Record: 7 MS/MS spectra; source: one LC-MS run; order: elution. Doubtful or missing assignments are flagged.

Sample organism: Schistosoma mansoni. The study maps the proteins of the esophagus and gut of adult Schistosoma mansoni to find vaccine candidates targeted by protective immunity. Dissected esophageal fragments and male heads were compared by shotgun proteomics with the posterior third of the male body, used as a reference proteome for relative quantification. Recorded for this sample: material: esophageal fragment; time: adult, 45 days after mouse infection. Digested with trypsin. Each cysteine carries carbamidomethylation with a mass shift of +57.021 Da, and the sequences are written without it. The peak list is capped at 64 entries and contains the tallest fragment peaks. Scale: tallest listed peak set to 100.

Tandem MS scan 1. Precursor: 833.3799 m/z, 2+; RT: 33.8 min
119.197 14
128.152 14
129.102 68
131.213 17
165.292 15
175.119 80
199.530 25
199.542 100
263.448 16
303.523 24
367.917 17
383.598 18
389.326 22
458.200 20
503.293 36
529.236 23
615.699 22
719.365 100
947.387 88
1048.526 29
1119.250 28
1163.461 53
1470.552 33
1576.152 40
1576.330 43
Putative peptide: GRDECSIESEVTAGR
Confidence in the match: 0.90
Elemental formula: C64H108N22O28S
Backbone bonds with an ion: 5 of 14
Taxon: Schistosoma mansoni
Residues the ladder does not order: G1-E4, S6-E8, S9-E10, V11-G14
Marked peaks: y1 = 175.119, y5 = 503.293, y7 = 719.365, y10 = 1048.526, b4 = 458.200, b8 = 947.387, b10 = 1163.461

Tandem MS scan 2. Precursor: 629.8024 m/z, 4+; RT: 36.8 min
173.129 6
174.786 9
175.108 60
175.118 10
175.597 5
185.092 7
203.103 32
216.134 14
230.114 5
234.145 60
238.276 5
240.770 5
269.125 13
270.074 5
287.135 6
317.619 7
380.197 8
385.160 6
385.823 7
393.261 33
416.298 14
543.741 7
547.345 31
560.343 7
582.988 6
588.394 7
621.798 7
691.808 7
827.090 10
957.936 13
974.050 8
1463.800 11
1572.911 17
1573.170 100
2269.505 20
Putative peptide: TTGTQISHDDGDGGRNEIDLSISK
Confidence in the match: 0.60
Marked peaks: y2 = 234.145, y5 = 547.345, y18^2+ = 957.936, b2 = 203.103, y2-18 = 216.134, b2-18 = 185.092, a2 = 175.108, int GTQ-18 = 269.125, int GTQ = 287.135

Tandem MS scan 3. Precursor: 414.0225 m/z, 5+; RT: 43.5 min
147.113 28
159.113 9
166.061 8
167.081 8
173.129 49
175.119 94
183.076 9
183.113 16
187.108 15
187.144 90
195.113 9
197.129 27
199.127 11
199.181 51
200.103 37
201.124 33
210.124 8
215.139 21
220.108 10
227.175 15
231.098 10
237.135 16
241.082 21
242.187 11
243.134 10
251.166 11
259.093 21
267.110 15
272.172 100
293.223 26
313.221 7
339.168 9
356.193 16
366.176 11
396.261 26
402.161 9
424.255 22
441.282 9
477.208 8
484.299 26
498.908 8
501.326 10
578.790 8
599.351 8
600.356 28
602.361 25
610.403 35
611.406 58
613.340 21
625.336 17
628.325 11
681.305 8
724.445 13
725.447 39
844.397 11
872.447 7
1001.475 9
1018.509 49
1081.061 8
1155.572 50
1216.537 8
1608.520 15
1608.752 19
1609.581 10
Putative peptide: LKAQLEEVHEQMEGLRR
Confidence in the match: 0.90
Elemental formula: C87H148N28O28S
Backbone bonds with an ion: 7 of 16
Residues the ladder does not order: L1-K2, L5-V8, E10-E13, G14-R16
Marked peaks: y1 = 175.119, y4 = 501.326, y4^2+ = 251.166, y8 = 1018.509, y9 = 1155.572, b2 = 242.187, b3 = 313.221, b4 = 441.282, y4-17 = 484.299, y5-17 = 613.340, y7-17 = 872.447, y8-17 = 1001.475, b4-17 = 424.255, int EVH = 366.176

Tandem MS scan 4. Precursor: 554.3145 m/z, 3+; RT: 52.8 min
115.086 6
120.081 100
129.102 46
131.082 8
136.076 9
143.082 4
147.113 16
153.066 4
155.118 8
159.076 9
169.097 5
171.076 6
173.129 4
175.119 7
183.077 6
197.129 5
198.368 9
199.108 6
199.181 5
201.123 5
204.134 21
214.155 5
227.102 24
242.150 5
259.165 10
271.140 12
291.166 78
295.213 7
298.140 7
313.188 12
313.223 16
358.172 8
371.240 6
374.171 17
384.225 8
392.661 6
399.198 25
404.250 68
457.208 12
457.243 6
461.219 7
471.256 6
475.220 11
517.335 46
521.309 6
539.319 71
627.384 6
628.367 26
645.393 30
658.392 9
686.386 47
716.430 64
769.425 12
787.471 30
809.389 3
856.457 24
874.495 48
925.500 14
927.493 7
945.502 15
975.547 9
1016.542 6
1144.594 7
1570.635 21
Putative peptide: KLAPEFTSAAQIISGK
Confidence in the match: 0.99
Elemental formula: C75H125N19O23
Backbone bonds with an ion: 12 of 15
Residues the ladder does not order: K1-A3, P4-E5
Marked peaks: y1 = 147.113, y2 = 204.134, y3 = 291.166, y4 = 404.250, y5 = 517.335, y6 = 645.393, y7 = 716.430, y8 = 787.471, y9 = 874.495, y10 = 975.547, b3 = 313.223, b5 = 539.319, b6 = 686.386, b9 = 945.502, b10 = 1016.542, b11 = 1144.594, y1-18 = 129.102, y6-18 = 627.384, y6-17 = 628.367, b3-18 = 295.213, b4-17^2+ = 197.129, b5-18 = 521.309, b7-18 = 769.425, b8-18 = 856.457, b9-18 = 927.493, a6 = 658.392, int AA-28 = 115.086, int SA-28 = 131.082, int AA = 143.082, int SA = 159.076, int AP = 169.097, int IS-28 = 173.129, int PE-28 = 199.108, int IS = 201.123, int QI-28 = 214.155, int PE = 227.102, int QI = 242.150, int AAQ = 271.140, int APE = 298.140, int AQI = 313.188, int SAAQ = 358.172, int PEF = 374.171, int AAQI = 384.225, int PEFT = 475.220, imm(F) = 120.081

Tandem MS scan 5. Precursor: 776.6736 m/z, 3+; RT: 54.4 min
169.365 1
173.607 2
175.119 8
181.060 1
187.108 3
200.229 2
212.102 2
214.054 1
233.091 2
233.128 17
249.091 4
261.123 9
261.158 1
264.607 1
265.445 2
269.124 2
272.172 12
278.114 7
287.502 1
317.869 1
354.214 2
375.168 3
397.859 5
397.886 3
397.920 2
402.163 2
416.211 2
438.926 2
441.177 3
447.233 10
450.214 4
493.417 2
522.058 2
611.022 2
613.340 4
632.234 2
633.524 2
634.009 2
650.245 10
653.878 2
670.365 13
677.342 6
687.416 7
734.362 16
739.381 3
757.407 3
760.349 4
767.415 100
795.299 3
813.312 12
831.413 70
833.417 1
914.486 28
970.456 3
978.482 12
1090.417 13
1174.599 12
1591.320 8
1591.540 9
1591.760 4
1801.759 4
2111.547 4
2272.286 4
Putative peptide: TM(ox)SEGQYYNPYFPGGGIGM(ox)AR
Confidence in the match: 0.99
Elemental formula: C102H146N26O33S2
Backbone bonds with an ion: 10 of 20
Taxon: Schistosoma mansoni
Residues the ladder does not order: T1-M2, S3-Q6, Y8-N9, P10-Y11, G15-I17, G18-A20
Marked peaks: y1 = 175.119, y4 = 450.214, y7 = 677.342, y8 = 734.362, y9 = 831.413, y9^2+ = 416.211, y10 = 978.482, b2 = 249.091, b6 = 650.245, b7 = 813.312, b9 = 1090.417, y7-64 = 613.340, y8-64 = 670.365, y9-64 = 767.415, y10-64 = 914.486, y12-64 = 1174.599, b6-18 = 632.234, b7-18 = 795.299, int PGG = 212.102, int PGGG = 269.124, int YNP = 375.168, int SEGQ = 402.163, int YYN = 441.177

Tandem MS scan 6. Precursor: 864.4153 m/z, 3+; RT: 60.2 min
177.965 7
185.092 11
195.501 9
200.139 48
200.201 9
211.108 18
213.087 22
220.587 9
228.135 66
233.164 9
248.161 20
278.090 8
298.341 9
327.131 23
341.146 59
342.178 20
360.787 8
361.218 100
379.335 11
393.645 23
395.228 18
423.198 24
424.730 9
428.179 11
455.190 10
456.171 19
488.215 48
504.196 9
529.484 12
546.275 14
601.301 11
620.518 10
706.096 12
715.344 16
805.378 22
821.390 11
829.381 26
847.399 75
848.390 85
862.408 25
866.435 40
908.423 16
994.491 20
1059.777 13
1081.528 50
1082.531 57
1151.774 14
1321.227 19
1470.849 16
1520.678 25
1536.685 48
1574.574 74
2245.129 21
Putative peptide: NLNPNEFLLPDNESQTNQQFTK
Confidence in the match: 0.90
Elemental formula: C112H171N31O40
Backbone bonds with an ion: 9 of 21
Taxon: Schistosoma mansoni
Residues the ladder does not order: N1-L2, P4-F7, P10-E13, T16-Q19, T21-K22
Marked peaks: y2 = 248.161, y3 = 395.228, y7 = 866.435, y8 = 994.491, y9 = 1081.528, y13 = 1536.685, b2 = 228.135, b3 = 342.178, b7 = 829.381, b2-17 = 211.108, a2 = 200.139, int PDN = 327.131, int PNE = 341.146, int NPNE = 455.190, int PDNE = 456.171, int PNEF = 488.215, int PNEFL = 601.301, y9 iso1 = 1082.531

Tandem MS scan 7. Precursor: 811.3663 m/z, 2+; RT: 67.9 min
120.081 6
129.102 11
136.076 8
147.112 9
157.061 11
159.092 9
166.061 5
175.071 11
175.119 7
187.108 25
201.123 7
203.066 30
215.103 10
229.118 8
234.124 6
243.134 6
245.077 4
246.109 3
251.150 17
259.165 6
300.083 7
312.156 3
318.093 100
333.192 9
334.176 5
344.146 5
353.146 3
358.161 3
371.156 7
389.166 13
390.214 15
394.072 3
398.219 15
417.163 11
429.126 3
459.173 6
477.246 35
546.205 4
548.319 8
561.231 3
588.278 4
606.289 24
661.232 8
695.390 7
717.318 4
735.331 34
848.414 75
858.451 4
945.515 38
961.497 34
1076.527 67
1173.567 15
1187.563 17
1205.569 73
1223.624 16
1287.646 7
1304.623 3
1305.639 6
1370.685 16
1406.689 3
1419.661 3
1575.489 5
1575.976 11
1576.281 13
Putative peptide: SDDVEDILEESGWK
Confidence in the match: 0.99
Elemental formula: C69H104N16O29
Backbone bonds with an ion: 12 of 13
Taxon: Schistosoma mansoni
Residues the ladder does not order: S1-D2
Marked peaks: y1 = 147.112, y2 = 333.192, y3 = 390.214, y4 = 477.246, y5 = 606.289, y6 = 735.331, y7 = 848.414, y8 = 961.497, y9 = 1076.527, y10 = 1205.569, y12 = 1419.661, b2 = 203.066, b3 = 318.093, b4 = 417.163, b5 = 546.205, b6 = 661.232, y1-18 = 129.102, y5-18 = 588.278, y6-18 = 717.318, y10-18 = 1187.563, b3-18 = 300.083, a2 = 175.071, a4 = 389.166, int DV-28 = 187.108, int VE-28 = 201.123, int DV = 215.103, int VE = 229.118, int LE = 243.134, int ED = 245.077, int DVE = 344.146, int EDI = 358.161, int DDVE = 459.173, imm(W) = 159.092
Probably co-isolated: YGIISNNYFPYLR (2+, m/z 810.42): y1 = 175.119, b3 = 334.176, y4 = 548.319, y5 = 695.390, y6 = 858.451, y9 = 1173.567